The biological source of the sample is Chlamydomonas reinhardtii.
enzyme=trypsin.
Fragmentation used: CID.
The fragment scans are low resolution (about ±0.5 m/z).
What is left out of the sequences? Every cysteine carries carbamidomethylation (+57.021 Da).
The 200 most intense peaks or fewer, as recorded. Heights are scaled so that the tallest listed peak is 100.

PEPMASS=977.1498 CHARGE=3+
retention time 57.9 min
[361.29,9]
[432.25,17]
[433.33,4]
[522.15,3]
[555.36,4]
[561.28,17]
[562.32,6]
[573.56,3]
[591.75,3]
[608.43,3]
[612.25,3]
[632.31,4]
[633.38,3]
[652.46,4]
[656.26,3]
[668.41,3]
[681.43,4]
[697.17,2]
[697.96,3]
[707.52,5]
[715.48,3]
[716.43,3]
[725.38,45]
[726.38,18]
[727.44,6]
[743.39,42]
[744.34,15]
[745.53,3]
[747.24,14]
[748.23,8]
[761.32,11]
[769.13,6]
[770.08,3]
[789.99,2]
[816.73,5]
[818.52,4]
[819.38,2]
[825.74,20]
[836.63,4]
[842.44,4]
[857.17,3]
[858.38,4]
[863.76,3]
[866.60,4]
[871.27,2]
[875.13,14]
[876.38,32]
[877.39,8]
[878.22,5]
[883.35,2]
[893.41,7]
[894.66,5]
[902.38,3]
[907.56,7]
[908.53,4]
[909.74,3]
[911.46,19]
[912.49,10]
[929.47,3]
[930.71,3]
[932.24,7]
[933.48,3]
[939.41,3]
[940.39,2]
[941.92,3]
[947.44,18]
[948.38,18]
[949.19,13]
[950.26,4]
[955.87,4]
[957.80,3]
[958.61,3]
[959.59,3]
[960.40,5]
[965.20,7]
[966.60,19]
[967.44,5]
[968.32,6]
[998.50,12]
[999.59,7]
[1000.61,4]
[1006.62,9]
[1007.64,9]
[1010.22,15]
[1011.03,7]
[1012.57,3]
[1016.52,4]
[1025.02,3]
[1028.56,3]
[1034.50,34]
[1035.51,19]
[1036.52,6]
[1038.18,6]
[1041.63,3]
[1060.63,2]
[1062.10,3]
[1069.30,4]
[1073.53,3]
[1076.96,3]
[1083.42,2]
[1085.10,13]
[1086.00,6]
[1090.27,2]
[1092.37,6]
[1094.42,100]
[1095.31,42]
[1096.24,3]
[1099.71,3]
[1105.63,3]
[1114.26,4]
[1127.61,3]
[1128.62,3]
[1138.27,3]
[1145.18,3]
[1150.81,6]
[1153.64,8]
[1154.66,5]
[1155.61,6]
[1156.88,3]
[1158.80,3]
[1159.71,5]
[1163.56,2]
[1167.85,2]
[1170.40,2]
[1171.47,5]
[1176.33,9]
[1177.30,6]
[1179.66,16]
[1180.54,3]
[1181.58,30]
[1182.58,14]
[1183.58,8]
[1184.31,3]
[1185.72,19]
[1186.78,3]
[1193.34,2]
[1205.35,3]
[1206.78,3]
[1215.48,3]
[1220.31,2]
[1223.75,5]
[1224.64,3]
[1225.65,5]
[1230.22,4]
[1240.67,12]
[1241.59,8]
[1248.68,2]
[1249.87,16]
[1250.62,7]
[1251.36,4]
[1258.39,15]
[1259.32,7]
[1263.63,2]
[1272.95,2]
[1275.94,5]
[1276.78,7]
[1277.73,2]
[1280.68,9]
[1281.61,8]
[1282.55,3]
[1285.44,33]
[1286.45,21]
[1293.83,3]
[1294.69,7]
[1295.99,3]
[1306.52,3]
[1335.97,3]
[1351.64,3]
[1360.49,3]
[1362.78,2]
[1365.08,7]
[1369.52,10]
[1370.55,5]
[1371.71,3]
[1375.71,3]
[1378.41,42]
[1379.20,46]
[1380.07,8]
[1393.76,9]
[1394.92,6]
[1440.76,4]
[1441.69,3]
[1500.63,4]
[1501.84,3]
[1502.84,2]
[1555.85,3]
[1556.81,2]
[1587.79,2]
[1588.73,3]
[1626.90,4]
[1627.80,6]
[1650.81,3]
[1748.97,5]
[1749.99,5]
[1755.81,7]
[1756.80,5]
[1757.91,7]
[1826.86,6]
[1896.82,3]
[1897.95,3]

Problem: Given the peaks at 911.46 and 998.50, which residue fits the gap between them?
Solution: They sit 87.04 apart, and that matches serine (S) (residue mass 87.03).

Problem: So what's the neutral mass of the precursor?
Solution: The neutral mass is 2928.428 Da, from (m/z − 1.00728) × 3.

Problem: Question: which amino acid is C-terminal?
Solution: It is arginine (R).

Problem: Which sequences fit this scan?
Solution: SDVLGTGLPASPGAAVGQAVFSAEDAEAWR
Assignment confidence: confident
Other contenders: none in contention

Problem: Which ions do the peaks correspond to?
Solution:
1094.42	y22(2+)
725.38	b8-H2O
743.39	b8
1378.41	b29(2+)
1034.50	y9
1285.44	b28(2+)
876.38	y7
1181.58	y10
825.74	b19(2+)
911.46	b10
1035.51	y9 M+1
966.60	y19(2+)
726.38	b8-H2O M+1
947.44	y8
432.25	y3
561.28	y4
1249.87	b27(2+)
1258.39	y26(2+)
744.34	b8 M+1
1010.22	y20(2+)
747.24	y6
875.13	b20(2+)
1182.58	y10 M+1
1085.10	y22-H2O(2+)
1240.67	b27-H2O(2+)
998.50	b11
912.49	b10 M+1
1393.76	b16
1176.33	b26-H2O(2+)
1280.68	y11
361.29	y2
748.23	y6 M+1
1281.61	y11 M+1
877.39	y7 M+1
1294.69	b15
999.59	b11 M+1
562.32	y4 M+1
1394.92	b16 M+1
1748.97	b20
1749.99	b20 M+1
632.31	y5
433.33	y3 M+1
858.38	y7-H2O
1351.64	y12

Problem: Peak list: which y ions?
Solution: y2, y3, y4, y5, y6, y7, y8, y9, y10, y11, y12, y19, y20, y22 and y26.

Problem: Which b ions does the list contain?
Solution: b8, b10, b11, b15, b16, b19, b20, b27, b28 and b29.